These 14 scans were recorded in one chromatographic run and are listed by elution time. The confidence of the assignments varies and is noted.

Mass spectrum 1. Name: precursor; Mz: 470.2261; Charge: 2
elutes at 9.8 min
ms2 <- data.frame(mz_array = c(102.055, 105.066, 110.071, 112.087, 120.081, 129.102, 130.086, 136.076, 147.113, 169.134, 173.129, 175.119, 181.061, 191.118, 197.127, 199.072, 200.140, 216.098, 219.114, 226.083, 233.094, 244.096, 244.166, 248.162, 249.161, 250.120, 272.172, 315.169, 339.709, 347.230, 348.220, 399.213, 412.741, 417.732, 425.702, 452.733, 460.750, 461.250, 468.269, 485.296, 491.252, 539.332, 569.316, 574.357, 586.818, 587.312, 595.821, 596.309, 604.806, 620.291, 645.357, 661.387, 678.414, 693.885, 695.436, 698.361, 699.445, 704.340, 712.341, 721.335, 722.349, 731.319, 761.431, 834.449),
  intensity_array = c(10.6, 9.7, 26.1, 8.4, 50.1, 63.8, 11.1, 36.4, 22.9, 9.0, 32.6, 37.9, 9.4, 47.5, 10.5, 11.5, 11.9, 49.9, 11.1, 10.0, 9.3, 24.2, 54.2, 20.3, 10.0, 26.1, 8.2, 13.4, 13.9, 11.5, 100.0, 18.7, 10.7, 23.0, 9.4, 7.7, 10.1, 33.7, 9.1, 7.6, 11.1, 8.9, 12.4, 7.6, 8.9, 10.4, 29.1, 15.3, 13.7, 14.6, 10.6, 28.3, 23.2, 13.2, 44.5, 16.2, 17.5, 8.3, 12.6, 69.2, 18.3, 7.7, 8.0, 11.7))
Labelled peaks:
ion	m/z
y6	721.335
y1-H2O	129.102
imm. F	120.081
a2	191.118
y1	147.113
y2	248.162
y5	620.291
b2	219.114
y1-NH3	130.086
y4	491.252
imm. E	102.055
y7-H2O 2+	425.702
Best candidate: AFTENETK - 0.98
Chemical formula: C40H62N10O16; Intensity explained: 26%; Residues whose order the peaks leave open: A1-F2, N5-E6

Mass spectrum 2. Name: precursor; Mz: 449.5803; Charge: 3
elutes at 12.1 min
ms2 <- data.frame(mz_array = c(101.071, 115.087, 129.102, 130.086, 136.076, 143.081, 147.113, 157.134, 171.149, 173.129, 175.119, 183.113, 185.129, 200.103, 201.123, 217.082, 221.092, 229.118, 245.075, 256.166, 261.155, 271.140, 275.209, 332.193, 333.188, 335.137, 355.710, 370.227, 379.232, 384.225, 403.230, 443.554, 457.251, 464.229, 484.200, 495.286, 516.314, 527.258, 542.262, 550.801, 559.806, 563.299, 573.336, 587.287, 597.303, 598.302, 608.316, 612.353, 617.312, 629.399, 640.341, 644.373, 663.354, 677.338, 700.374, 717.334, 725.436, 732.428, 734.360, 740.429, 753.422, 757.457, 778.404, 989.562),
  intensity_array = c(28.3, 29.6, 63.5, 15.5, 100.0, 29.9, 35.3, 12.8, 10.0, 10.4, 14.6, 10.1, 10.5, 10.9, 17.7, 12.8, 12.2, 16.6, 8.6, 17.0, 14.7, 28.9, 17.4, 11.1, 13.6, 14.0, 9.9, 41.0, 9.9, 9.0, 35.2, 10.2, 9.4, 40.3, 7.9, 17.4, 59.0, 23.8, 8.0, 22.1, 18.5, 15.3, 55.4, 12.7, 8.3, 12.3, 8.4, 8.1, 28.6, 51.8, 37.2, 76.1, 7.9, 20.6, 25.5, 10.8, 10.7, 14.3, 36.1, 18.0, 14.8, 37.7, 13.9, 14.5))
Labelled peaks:
ion	m/z
y1-H2O	129.102
y1	147.113
y11 2+	617.312
y10-H2O 2+	550.801
y10 2+	559.806
a2	201.123
y2	275.209
y9 2+	495.286
b2	229.118
y1-NH3	130.086
y9	989.562
y6	732.428
y11-H2O 2+	608.316
b5-H2O	484.200
Best candidate: LDEGSLDVKDKK - 0.99
Chemical formula: C57H99N15O22; Intensity explained: 21%; Residues whose order the peaks leave open: G4-L6, D7-D10
Apparently also in the isolation window: AAQIIAANK/2 at m/z 450.27, with b2 143.081, y2 261.155, b3 271.140, y3 332.193, b4 384.225, y4 403.230, y5 516.314, y6 629.399, b8 753.422, y7 757.457

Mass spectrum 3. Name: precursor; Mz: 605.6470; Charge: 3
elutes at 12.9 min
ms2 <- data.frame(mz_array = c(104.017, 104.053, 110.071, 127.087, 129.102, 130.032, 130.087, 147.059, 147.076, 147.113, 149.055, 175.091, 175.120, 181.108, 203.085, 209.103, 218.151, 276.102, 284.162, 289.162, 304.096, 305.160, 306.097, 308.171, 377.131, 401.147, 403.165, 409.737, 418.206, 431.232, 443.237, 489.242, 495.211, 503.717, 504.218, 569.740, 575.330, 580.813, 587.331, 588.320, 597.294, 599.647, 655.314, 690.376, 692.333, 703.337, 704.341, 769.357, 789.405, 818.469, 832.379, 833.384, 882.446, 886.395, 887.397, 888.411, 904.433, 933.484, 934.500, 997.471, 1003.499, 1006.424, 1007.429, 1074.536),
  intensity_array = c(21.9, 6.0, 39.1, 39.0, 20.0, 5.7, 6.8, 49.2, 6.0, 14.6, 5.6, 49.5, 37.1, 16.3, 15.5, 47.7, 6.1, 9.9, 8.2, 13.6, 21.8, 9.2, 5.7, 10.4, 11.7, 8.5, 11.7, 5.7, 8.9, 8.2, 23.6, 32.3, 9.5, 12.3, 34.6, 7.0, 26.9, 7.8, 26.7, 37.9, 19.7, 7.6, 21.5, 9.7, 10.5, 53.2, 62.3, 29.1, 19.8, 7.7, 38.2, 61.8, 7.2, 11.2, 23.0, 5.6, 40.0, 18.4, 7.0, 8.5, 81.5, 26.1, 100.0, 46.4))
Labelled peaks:
ion	m/z
b7	769.357
b4	443.237
b6	655.314
y1-H2O	129.102
y8	933.484
y1	147.113
b12 2+	692.333
y6	690.376
b9	997.471
y10 2+	580.813
y7	818.469
precursor-H2O 3+	599.647
b8	882.446
y1-NH3	130.087
y2	218.151
y7 2+	409.737
Best candidate: RNTAPDNIDKEEITAK - 0.90
Chemical formula: C75H127N23O29; Intensity explained: 14%; Residues whose order the peaks leave open: R1-A4, P5-D6, I13-T14
Apparently also in the isolation window: HAVDAINQGMR/2 at m/z 606.30, with y1 175.120, b2 209.103, b3 308.171, y7 789.405, y8 904.433, y9 1003.499, y10 1074.536

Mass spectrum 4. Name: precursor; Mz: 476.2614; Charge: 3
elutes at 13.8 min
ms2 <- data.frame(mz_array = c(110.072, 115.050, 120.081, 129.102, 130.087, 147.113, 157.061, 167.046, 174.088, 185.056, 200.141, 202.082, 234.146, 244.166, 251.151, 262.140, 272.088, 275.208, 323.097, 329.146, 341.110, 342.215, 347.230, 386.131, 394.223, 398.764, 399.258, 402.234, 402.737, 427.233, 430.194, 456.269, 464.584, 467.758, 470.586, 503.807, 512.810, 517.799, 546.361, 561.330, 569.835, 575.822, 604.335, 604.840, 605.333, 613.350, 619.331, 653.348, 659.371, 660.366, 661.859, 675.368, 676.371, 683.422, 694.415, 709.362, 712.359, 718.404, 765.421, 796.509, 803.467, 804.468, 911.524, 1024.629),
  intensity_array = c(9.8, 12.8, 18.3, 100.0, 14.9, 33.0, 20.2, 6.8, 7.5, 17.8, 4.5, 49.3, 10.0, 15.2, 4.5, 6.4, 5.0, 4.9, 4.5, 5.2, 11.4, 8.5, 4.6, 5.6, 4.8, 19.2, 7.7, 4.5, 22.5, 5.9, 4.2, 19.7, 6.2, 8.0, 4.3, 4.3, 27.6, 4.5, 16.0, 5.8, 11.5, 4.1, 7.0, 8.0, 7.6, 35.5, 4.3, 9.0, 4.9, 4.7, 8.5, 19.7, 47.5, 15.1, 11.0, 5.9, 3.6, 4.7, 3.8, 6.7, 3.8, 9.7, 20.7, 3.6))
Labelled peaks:
ion	m/z
y1-H2O	129.102
b2	202.082
y11 2+	613.350
y1	147.113
y9 2+	512.810
y8	911.524
y8 2+	456.269
b2-NH3	185.056
y5	546.361
y6	683.422
y1-NH3	130.087
y10 2+	569.835
imm. H	110.072
y6 2+	342.215
y12-NH3 2+	661.859
y11-NH3 2+	604.840
a2	174.088
y11-H2O 2+	604.335
y7	796.509
y10-NH3 2+	561.330
b4-NH3	386.131
b3-NH3	272.088
y2	275.208
internal-LH	251.151
precursor-NH3 3+	470.586
y9-H2O 2+	503.807
internal-SNID	430.194
y9	1024.629
Best candidate: SNSNIDLHASLKK - 0.99
Chemical formula: C60H103N19O21; Intensity explained: 57%; Residues whose order the peaks leave open: S1-N2, A9-L11

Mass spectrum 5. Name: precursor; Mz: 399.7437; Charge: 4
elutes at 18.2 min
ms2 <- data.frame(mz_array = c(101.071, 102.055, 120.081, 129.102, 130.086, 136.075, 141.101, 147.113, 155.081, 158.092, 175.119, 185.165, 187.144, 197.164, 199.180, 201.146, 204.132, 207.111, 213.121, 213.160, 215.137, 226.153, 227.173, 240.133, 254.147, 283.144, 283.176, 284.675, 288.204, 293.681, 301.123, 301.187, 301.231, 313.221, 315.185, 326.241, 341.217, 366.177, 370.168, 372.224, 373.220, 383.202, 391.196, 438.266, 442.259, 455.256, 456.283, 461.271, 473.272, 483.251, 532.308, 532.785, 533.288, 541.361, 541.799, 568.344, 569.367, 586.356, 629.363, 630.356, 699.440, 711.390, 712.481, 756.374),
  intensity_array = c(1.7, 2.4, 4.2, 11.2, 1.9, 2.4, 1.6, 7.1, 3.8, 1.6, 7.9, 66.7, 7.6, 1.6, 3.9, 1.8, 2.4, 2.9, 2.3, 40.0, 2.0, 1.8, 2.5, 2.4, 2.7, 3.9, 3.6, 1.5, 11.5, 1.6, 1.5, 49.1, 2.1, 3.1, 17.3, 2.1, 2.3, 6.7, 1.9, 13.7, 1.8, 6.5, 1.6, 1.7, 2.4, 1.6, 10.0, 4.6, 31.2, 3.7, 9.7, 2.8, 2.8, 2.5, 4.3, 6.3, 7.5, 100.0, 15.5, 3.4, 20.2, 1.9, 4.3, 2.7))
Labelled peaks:
ion	m/z
y2	288.204
y1	175.119
y6	712.481
b10 2+	541.799
b3	313.221
b10-NH3 2+	533.288
b10-H2O 2+	532.785
b7	756.374
imm. E	102.055
b4	442.259
b4-NH3 2+	213.121
y3 2+	201.146
imm. Q	101.071
y1-NH3	158.092
Best candidate: KALEGQEKPTIILR - 0.90
Chemical formula: C71H126N20O21; Intensity explained: 9%; Residues whose order the peaks leave open: K1-L3, G5-E7, P9-T10
Apparently also in the isolation window: VLLTAPGK/2 at m/z 399.76, with y1 147.113, y2 204.132, b2 213.160, y3 301.187, b3 326.241, y4 372.224, y5 473.272, y6 586.356, y7 699.440

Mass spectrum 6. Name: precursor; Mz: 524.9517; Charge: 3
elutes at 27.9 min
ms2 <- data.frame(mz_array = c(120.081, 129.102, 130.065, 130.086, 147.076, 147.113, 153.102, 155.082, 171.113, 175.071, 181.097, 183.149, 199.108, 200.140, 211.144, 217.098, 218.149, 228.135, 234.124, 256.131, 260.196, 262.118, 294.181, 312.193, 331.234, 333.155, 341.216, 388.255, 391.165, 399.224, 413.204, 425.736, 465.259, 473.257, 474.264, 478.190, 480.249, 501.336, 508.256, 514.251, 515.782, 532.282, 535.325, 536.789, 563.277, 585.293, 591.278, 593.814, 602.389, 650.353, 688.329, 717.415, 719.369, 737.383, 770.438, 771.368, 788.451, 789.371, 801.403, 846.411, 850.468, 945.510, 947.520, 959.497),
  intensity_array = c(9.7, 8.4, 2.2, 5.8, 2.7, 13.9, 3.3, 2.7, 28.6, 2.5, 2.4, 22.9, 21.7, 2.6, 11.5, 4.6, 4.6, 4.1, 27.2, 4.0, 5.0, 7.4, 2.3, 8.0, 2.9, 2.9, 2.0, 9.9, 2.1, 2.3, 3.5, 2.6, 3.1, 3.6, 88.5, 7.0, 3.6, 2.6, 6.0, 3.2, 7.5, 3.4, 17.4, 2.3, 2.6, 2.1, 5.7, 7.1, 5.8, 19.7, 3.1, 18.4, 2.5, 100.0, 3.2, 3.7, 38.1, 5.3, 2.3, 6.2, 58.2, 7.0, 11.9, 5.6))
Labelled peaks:
ion	m/z
y11 2+	650.353
y10 2+	593.814
y7	846.411
y8	959.497
b3-H2O	256.131
y8 2+	480.249
a2	147.076
b2	175.071
y9 2+	536.789
y10-NH3 2+	585.293
Best candidate: SSVLNIIEENKGNR - 0.90
Chemical formula: C65H113N21O24; Intensity explained: 8%; Residues whose order the peaks leave open: E8-R14
Apparently also in the isolation window: TPISDFGAIK/2 at m/z 524.79, with y1 147.113, b2 199.108, y2 260.196, b3 312.193, y3 331.234, y4 388.255, b4 399.224, b5 514.251, y5 535.325, y7 737.383, y8 850.468, y9 947.520

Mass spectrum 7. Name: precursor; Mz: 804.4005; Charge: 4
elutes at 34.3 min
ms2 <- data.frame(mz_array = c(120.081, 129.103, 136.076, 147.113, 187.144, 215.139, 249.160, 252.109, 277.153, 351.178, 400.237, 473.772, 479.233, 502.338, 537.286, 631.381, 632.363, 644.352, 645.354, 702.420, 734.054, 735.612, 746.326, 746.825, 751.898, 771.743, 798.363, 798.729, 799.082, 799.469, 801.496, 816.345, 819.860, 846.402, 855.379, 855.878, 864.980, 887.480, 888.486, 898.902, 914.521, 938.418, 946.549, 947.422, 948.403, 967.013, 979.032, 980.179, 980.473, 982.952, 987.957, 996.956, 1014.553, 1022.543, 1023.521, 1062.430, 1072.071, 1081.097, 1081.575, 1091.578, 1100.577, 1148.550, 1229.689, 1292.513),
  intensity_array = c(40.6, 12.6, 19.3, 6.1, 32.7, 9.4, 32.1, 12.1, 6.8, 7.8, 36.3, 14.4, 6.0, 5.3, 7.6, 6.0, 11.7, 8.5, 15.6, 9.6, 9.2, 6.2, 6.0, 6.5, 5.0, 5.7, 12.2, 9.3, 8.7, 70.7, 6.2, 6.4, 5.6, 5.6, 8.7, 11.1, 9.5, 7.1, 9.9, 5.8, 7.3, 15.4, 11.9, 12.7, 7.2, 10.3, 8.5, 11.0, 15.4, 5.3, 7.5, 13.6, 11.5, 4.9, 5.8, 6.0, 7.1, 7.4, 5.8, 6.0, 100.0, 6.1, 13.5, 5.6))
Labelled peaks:
ion	m/z
y8	799.469
imm. F	120.081
y8 2+	400.237
a2	249.160
imm. Y	136.076
y9 2+	473.772
y12	1229.689
y1-H2O	129.103
y9	946.549
y17 2+	888.486
y7	702.420
b2	277.153
y1	147.113
y6	631.381
y5	502.338
Best candidate: YIPGPNEGTYMDTEKAFAPSVFPAEIGGKK - 0.90
Chemical formula: C147H220N34O45S; Intensity explained: 36%; Residues whose order the peaks leave open: Y1-I2, P3-T13, E14-A18, P19-V21, I26-K29

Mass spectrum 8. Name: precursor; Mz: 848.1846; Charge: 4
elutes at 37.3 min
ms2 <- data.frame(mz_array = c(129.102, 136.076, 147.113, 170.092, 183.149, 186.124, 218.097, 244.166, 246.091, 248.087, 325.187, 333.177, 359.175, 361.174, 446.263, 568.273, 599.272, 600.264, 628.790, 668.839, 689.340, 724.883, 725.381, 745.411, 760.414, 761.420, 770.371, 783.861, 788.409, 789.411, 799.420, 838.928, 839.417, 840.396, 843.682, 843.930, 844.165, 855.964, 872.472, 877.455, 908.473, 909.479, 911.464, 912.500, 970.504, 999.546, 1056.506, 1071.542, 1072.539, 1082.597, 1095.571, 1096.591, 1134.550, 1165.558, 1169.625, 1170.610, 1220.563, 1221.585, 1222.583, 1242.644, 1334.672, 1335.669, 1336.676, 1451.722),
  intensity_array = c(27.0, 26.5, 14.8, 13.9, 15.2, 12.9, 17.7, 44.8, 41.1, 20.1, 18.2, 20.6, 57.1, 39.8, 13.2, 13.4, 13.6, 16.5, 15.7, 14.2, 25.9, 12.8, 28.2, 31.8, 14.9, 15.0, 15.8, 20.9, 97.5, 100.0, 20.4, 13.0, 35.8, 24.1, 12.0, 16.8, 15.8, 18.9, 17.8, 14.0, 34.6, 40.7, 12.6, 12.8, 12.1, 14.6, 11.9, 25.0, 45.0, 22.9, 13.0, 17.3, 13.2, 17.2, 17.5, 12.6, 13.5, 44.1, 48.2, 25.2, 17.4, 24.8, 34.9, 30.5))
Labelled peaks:
ion	m/z
y1-H2O	129.102
imm. Y	136.076
y23-NH3 2+	1242.644
b14 2+	840.396
y10	1082.597
b13 2+	783.861
y16 2+	799.420
y17 2+	855.964
y8	872.472
y11	1169.625
precursor-NH3 4+	843.930
b11 2+	628.790
y1	147.113
y18 2+	912.500
precursor-H2O 4+	843.682
Best candidate: DTTTNKDIEHTFYLIGDAGKSPINGMNPVLK - 0.90
Chemical formula: C149H237N39O49S; Intensity explained: 19%; Residues whose order the peaks leave open: D1-T11, F12-Y13, G16-K20, P22-I23, N24-L30

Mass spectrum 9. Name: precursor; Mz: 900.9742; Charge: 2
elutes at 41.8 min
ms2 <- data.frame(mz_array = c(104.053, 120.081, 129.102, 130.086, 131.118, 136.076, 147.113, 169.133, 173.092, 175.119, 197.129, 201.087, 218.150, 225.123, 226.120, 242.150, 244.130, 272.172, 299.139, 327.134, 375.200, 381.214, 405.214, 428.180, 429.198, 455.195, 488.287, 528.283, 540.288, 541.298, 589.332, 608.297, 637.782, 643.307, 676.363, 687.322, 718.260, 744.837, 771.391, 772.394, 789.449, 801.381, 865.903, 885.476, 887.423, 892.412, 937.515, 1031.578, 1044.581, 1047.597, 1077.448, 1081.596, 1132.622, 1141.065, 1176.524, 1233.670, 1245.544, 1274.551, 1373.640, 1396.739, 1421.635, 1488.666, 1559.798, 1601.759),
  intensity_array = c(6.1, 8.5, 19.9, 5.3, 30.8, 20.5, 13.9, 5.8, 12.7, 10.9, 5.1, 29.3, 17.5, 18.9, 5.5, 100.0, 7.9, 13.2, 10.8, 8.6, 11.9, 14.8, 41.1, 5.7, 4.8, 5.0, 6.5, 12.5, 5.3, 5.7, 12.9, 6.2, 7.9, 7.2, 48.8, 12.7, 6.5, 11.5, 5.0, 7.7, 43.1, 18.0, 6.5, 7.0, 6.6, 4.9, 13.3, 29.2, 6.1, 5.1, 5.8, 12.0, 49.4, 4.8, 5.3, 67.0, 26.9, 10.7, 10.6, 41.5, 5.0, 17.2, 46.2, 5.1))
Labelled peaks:
ion	m/z
b2	242.150
y11	1233.670
y10	1132.622
y6	676.363
y13	1559.798
y7	789.449
y12	1396.739
b3	405.214
internal-AE	201.087
y9	1031.578
imm. Y	136.076
b2-NH3	225.123
y5	589.332
internal-AE-CO	173.092
y3	375.200
y1	175.119
internal-YY-CO	299.139
internal-YY	327.134
y4	488.287
internal-YYT	428.180
internal-QYY	455.195
y13-H2O 2+	771.391
Best candidate: LQYYTTELLSTIAER - 0.99
Chemical formula: C81H129N19O27; Intensity explained: 60%; Residues whose order the peaks leave open: L1-Q2, E7-L8, A13-E14

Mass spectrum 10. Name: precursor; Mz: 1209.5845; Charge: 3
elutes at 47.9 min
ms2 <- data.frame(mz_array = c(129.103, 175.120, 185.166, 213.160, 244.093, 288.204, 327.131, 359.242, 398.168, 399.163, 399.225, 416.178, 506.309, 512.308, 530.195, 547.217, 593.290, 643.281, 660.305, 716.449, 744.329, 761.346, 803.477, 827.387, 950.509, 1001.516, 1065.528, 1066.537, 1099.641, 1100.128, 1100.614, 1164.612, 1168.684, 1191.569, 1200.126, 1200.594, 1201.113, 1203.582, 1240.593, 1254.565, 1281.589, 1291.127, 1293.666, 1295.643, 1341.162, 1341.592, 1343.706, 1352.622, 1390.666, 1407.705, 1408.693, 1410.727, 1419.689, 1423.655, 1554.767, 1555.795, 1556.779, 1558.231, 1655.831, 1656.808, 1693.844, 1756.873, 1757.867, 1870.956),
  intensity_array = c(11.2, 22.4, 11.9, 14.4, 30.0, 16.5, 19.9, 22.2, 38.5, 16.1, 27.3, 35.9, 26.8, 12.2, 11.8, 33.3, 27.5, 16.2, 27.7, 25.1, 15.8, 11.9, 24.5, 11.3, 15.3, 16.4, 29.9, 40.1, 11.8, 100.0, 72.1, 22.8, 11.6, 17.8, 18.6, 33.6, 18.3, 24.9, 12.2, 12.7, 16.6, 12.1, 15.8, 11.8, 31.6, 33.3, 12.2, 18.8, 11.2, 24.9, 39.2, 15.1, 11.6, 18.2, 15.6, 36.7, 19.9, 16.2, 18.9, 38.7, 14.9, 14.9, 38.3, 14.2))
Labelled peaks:
ion	m/z
y5	593.290
b4	399.225
precursor-H2O 3+	1203.582
y12	1352.622
y13	1423.655
y11	1281.589
y29 2+	1558.231
b2	213.160
b5	512.308
a2	185.166
y26 2+	1390.666
y1-H2O	129.103
Best candidate: VIEGLYDGVTTSELDNLAAEIAATM[Oxidation]TTTHPDYAK - 0.60
Apparently also in the isolation window: NETAMLTTFNEVDM[Oxidation]SPIFALR/2 at m/z 1208.57, with y1 175.120, b2 244.093, y2 288.204, y3 359.242, b4 416.178, y4 506.309, b5 547.217, b6 660.305, y6 716.449, y7 803.477, y8 950.509, y10 1164.612, y12 1407.705, y13 1554.767, y15 1756.873

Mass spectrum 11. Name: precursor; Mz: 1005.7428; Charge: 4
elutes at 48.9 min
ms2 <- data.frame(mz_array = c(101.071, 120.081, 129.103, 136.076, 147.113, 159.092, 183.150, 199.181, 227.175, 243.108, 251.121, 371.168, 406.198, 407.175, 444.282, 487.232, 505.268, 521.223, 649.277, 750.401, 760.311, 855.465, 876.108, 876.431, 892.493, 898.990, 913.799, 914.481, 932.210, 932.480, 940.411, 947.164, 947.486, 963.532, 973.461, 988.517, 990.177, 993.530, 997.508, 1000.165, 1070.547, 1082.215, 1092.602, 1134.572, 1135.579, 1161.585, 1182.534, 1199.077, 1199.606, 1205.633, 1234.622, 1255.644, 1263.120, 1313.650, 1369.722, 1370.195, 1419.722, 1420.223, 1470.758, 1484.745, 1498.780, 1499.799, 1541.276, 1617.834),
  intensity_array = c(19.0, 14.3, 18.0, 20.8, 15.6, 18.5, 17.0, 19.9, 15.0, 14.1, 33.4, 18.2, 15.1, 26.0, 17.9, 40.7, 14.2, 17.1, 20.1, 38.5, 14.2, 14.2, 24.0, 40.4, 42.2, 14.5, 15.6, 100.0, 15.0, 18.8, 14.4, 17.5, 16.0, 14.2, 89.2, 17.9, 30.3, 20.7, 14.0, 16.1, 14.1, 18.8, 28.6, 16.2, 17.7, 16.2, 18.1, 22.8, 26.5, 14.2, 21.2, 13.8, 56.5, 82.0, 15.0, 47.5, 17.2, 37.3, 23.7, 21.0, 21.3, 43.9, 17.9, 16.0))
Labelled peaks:
ion	m/z
y23 2+	1313.650
y22 2+	1263.120
y24 2+	1370.195
y7	892.493
y25 2+ M+1	1420.223
a2	251.121
b3	407.175
y23 3+	876.108
y20 2+	1199.077
y21 2+	1234.622
imm. Y	136.076
b5	649.277
imm. Q	101.071
internal-QNQ	371.168
b9	1182.534
y1-H2O	129.103
y25 2+	1419.722
b4	521.223
y19 2+	1134.572
y16-H2O 2+	947.486
y1	147.113
y24 3+	913.799
internal-YLE	406.198
b7	940.411
imm. F	120.081
internal-YLEV	505.268
b6-NH3	760.311
y8	963.532
Best candidate: MFQNQQYLEVITGAEENINRYTGDEIAPKFEMLK - 0.90
Chemical formula: C178H275N45O57S2; Intensity explained: 43%; Residues whose order the peaks leave open: M1-Q3, Q6-Y7, L8-E9, E16-I26, P28-L33

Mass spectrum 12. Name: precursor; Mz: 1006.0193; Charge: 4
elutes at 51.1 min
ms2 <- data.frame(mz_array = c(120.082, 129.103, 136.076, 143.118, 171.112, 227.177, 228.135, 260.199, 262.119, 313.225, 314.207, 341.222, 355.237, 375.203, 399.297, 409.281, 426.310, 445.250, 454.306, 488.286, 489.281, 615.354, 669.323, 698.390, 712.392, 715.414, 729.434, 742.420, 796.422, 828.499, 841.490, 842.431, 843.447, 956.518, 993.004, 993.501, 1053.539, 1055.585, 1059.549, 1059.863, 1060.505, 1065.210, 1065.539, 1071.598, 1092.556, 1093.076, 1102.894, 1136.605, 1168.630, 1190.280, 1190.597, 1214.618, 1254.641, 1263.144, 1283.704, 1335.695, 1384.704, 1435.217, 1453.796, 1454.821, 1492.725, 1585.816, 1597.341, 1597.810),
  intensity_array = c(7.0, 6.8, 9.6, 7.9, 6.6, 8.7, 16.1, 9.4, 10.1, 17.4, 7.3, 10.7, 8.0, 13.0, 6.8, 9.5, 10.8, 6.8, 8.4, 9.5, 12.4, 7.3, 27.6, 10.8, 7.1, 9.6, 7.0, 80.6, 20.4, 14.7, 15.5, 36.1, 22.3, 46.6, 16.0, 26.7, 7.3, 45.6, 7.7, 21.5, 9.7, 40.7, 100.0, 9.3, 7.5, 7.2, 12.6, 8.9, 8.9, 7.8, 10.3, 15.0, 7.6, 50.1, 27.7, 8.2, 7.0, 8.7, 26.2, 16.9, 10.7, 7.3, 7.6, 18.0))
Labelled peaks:
ion	m/z
y27 3+ M+1	1065.539
y21 2+	1263.144
y27 3+	1065.210
y21 3+	842.431
internal-PLNTNE	669.323
y6	796.422
a4	313.225
b3	228.135
y20 2+	1214.618
b8	828.499
internal-LFN	375.203
y28 3+	1102.894
b7-NH3	698.390
a5	426.310
b4	341.222
internal-FGG	262.119
imm. Y	136.076
b7	715.414
internal-LLFN	488.286
y2	260.199
y8	1071.598
y24 2+	1435.217
b5	454.306
y10	1335.695
internal-AGLL	355.237
a2	143.118
b33 3+	1254.641
y18 2+	1092.556
imm. F	120.082
y23 2+	1384.704
y1-H2O	129.103
b2	171.112
Best candidate: VAGLLFNIPLNTNEPPFGGSKNEYLTYFKPYFEIK - 0.90
Chemical formula: C193H282N42O52; Intensity explained: 50%; Residues whose order the peaks leave open: V1-A2, F6-N7, P9-N11, N13-E14, P16-F17, G18-L25, T26-Y27, F28-K29, P30-E33, I34-K35
Apparently also in the isolation window: LISLMGLDIVDVPGVTVNR/2 at m/z 1006.07, with b2 227.177, b3 314.207, y4 489.281, b6 615.354, y7 742.420, y8 841.490, y9 956.518, y10 1055.585, y12 1283.704, y14 1453.796

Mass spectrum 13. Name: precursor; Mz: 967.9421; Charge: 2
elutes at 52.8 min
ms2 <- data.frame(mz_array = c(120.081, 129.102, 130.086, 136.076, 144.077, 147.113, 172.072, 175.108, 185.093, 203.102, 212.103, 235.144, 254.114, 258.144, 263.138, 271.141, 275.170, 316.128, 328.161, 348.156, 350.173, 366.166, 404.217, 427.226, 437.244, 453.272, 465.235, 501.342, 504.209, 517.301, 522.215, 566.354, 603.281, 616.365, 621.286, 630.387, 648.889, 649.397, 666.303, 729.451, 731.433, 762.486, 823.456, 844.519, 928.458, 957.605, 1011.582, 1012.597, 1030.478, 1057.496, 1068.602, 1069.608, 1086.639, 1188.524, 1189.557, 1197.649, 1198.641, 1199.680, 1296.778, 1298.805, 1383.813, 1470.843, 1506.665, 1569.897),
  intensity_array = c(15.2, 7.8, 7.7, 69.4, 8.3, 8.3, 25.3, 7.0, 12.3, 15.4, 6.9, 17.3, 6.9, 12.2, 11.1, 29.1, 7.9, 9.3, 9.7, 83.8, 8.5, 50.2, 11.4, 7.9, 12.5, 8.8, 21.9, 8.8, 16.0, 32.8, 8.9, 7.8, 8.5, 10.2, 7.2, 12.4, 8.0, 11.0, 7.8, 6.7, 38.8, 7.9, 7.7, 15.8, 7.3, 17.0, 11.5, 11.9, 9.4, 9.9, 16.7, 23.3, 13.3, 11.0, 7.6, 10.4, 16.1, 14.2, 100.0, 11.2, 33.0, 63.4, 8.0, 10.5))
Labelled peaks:
ion	m/z
imm. F	120.081
y10	1188.524
y9	1057.496
b2	316.128
y13	1506.665
y8	928.458
Best candidate: EWIGNFMESGFIDSFR - 0.90
Chemical formula: C89H123N21O26S; Intensity explained: 5%; Residues whose order the peaks leave open: E1-W2, G4-F6, S9-R16
Apparently also in the isolation window: NGVGVFDVSHMGEFLIEGPNALDLIQK/3 at m/z 967.17, with y1 147.113, b2 172.072, b3 271.141, y2 275.170, b4 328.161, b5 427.226, y4 501.342, y5 616.365, y6 729.451, y9 1011.582, y10 1068.602, y11 1197.649

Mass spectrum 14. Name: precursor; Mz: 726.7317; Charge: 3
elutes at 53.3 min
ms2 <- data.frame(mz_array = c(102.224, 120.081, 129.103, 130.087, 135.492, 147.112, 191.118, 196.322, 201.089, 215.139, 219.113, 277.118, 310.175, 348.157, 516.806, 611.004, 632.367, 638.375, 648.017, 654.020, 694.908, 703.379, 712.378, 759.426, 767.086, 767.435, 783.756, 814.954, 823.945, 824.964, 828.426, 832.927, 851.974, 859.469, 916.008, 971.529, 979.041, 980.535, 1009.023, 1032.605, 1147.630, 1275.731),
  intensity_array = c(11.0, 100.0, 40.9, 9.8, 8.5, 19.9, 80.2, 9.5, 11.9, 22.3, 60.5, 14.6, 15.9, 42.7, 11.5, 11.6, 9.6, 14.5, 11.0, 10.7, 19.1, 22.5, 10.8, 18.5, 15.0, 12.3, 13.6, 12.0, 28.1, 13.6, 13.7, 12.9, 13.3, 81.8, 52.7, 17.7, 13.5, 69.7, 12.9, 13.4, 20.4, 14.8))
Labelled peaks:
ion	m/z
imm. F	120.081
y14 2+	859.469
a2	191.118
y16 2+	980.535
b2	219.113
y15 2+	916.008
b3	348.157
y1-H2O	129.103
y13 2+	823.945
y9	1147.630
y1	147.112
y11 2+	694.908
y12 2+	759.426
y16-H2O 2+	971.529
y10	1275.731
internal-FE	277.118
y10 2+	638.375
y8	1032.605
y13-H2O 2+	814.954
internal-AE	201.089
y8 2+	516.806
y16 3+	654.020
y1-NH3	130.087
y5	632.367
Best candidate: AFELAEELKDIMRPLFQK - 0.90
Chemical formula: C100H160N24O28S; Intensity explained: 76%; Residues whose order the peaks leave open: A1-F2, I11-R13, P14-Q17

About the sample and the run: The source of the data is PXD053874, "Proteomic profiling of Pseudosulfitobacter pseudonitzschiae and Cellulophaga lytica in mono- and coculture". Species listed for the study: Cellulophaga lytica and Pseudosulfitobacter pseudonitzschiae. The study examines how coculture on agar affects the proteomes of the marine bacteria Pseudosulfitobacter pseudonitzschiae SW and Cellulophaga lytica PlyA2, which interact through microbial hitchhiking. Monocultures of each strain and cocultures were grown on rich marine agar, with four biological replicate plates per condition, and analysed by label-free shotgun proteomics. The sample: material: cells from agar colonies; medium: RMAR agar (1.2% agar). The protease here was trypsin. The instrument in this experiment was Orbitrap Exploris 480; ions were fragmented by HCD.